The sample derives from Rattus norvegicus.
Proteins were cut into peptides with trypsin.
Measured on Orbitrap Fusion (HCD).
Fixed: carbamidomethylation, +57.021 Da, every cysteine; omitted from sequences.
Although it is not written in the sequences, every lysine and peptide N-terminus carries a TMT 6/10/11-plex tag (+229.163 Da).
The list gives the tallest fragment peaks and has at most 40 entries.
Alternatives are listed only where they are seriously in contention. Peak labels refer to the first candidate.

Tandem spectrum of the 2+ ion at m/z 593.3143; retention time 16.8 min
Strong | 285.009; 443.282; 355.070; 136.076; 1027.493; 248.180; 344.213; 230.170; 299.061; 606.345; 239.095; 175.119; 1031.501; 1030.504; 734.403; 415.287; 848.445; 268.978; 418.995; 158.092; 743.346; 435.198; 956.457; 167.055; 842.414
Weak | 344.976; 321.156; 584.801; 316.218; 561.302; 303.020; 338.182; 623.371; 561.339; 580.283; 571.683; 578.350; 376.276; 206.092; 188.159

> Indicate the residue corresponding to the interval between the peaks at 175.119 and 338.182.
The interval measures 163.063 and matches tyrosine (Y), residue mass 163.063.

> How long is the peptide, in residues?
It contains 7 residues.

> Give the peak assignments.
* 175.12 = y1
* 338.18 = y2
* 580.28 = y4
* 743.35 = y5
* 842.41 = y6
* 344.21 = b1
* 443.28 = b2
* 606.35 = b3
* 734.40 = b4
* 848.45 = b5
* 158.09 = y1-NH3
* 321.16 = y2-NH3
* 435.20 = y3-NH3
* 316.22 = a1
* 415.29 = a2
* 578.35 = a3
* 584.80 = parent-NH3²⁺
* 136.08 = imm(Y)
* 230.17 = cleaved tag

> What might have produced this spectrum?
NVYQNYR
Confidence: 99%
Alternatives: none found

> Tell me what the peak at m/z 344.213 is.
The peak at m/z 344.213 is b1: the first residue (N), charge 1+.

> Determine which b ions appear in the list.
b1, b2, b3, b4 and b5.

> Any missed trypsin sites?
The peptide contains none.

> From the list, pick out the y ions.
y1, y2, y4, y5 and y6.